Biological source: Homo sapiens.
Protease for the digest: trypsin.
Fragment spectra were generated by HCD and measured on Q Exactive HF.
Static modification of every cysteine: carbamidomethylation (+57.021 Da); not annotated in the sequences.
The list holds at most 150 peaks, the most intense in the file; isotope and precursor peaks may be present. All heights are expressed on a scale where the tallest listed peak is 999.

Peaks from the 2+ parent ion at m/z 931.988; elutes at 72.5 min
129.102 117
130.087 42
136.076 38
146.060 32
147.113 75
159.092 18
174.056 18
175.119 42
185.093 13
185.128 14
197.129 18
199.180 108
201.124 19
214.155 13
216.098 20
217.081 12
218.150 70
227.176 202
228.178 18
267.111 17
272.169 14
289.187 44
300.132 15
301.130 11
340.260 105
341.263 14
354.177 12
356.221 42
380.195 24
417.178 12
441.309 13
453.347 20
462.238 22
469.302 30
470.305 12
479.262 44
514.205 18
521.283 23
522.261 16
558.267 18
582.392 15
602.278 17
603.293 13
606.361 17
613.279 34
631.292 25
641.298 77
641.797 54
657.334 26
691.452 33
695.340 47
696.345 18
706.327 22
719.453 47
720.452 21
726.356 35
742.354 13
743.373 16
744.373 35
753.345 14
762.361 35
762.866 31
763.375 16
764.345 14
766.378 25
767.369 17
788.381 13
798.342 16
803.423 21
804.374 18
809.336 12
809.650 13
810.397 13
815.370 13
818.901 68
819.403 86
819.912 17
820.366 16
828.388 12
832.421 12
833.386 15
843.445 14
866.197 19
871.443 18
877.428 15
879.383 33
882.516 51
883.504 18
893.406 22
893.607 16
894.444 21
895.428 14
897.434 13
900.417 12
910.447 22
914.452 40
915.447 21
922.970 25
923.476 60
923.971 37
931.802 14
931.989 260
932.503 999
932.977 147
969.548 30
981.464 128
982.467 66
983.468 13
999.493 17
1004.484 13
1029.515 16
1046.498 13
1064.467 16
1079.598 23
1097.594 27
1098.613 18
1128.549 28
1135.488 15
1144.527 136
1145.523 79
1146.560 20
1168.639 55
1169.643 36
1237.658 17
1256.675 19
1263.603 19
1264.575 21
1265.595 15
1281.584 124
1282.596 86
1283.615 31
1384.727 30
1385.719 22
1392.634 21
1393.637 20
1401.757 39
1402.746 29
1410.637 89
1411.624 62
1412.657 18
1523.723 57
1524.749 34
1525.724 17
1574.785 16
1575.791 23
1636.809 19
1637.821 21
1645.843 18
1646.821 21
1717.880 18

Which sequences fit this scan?
- LIILEHYSQASEW(kyn)AAK - 90%

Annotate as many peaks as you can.
* 129.102 = y1-H2O
* 130.087 = y1-NH3
* 136.076 = Imm-Y
* 147.113 = y1
* 159.092 = Imm-W
* 199.180 = a2
* 201.124 = y2-NH3
* 216.098 = int(SQ)
* 217.081 = int(SE)
* 218.150 = y2
* 227.176 = b2
* 228.178 = b2+i
* 267.111 = int(EH)
* 289.187 = y3
* 301.130 = int(HY)
* 340.260 = b3
* 341.263 = b3+i
* 356.221 = int(ILE)
* 380.195 = int(LEH)
* 453.347 = b4
* 462.238 = y4-NH3
* 469.302 = int(IILE)
* 470.305 = int(IILE)+i
* 479.262 = y4
* 582.392 = b5
* 641.298 = y11^2
* 641.797 = y11^2+i
* 691.452 = a6
* 695.340 = y6
* 696.345 = y6+i
* 719.453 = b6
* 720.452 = b6+i
* 753.345 = y13-H2O^2
* 762.361 = y13^2
* 762.866 = y13^2+i
* 766.378 = y7
* 810.397 = y14-NH3^2
* 818.901 = y14^2
* 819.403 = y14^2+i
* 819.912 = y14^2+2i
* 882.516 = b7
* 894.444 = y8
* 922.970 = precursor-H2O^2
* 923.476 = precursor-NH3^2
* 923.971 = precursor-NH3^2+i
* 931.989 = precursor^2
* 969.548 = b8
* 981.464 = y9
* 982.467 = y9+i
* 983.468 = y9+2i
* 1079.598 = b9-H2O
* 1097.594 = b9
* 1144.527 = y10
* 1145.523 = y10+i
* 1168.639 = b10
* 1169.643 = b10+i
* 1237.658 = b11-H2O
* 1263.603 = y11-H2O
* 1264.575 = y11-NH3
* 1281.584 = y11
* 1282.596 = y11+i
* 1384.727 = b12
* 1385.719 = b12+i
* 1392.634 = y12-H2O
* 1393.637 = y12-H2O+i
* 1410.637 = y12
* 1523.723 = y13
* 1574.785 = b13
* 1575.791 = b13+i
* 1636.809 = y14
* 1637.821 = y14+i
* 1645.843 = b14

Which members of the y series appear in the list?
y1, y2, y3, y4, y6, y7, y8, y9, y10, y11, y12, y13 and y14.

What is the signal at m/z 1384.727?
You are looking at b12 at m/z 1384.727, which corresponds to the first 12 residues (LIILEHYSQASE), charge 1+.